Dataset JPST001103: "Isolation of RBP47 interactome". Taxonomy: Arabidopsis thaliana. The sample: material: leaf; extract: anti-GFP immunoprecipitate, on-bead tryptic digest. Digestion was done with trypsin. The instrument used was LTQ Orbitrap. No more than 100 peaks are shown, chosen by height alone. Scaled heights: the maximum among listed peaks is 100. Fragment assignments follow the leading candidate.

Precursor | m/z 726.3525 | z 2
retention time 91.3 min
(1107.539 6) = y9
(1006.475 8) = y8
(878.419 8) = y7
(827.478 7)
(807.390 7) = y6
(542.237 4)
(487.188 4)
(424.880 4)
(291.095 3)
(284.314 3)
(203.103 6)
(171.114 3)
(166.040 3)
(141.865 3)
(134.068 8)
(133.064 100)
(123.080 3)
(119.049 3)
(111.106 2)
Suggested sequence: GSSLTQAMLQEMR
Probability correct: 90%
Molecular formula: C58H102N18O21S2
Calculated mass: 1450.6908 Da
Mass error: -0.3 ppm
Share of listed intensity explained: 16%
Bond coverage: 4 of 12
Residues whose order the peaks leave open: G1-L4, M8-R13